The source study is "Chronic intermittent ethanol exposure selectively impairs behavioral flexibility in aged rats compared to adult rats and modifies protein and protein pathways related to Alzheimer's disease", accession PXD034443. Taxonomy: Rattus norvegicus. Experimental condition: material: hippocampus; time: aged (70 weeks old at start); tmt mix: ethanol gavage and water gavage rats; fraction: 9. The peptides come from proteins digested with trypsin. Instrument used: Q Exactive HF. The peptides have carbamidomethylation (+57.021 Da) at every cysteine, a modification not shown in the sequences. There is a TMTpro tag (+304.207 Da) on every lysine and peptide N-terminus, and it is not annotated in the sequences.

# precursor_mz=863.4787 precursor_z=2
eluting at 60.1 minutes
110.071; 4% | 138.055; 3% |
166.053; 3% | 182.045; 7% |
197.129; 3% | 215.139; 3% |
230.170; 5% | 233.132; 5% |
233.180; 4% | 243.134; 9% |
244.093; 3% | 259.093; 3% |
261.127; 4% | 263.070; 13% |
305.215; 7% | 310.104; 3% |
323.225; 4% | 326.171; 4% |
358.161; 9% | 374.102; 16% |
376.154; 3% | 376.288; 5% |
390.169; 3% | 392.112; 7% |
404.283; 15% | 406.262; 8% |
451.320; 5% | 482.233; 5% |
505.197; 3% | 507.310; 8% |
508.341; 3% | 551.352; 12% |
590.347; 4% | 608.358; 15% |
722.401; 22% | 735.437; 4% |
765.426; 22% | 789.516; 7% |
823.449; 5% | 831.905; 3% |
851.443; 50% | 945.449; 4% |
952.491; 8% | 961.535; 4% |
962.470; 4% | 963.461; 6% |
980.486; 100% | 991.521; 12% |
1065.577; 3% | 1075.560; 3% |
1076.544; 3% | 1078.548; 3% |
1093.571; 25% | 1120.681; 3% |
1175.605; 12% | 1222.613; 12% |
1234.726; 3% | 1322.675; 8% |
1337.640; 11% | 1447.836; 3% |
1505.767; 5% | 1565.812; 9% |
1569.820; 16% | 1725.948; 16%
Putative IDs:
- VFPSPEPCGK (99%)
Mods: only the fixed ones
Chemical formula: C66[13C]14H126N14[15N]4O21S
Calculated mass: 1724.9417 Da
Mass error: +0.7 ppm
Matched intensity: 21%
Bonds covered: 7 of 9
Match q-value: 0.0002
Precursor neutral mass: 1724.943 Da
Residues whose order the peaks leave open: P5-E6, P7-C8
Fragment annotation:
- y4, 765.426
- p, 1725.948
- b1, 404.283
- y6, 991.521
- b2, 551.352
- y8, 1175.605
- y9, 1322.675
- cleaved tag, 305.215
- a1, 376.288
- y1, 451.320
- b6, 961.535
- b4, 735.437
- y7, 1078.548
- y2, 508.341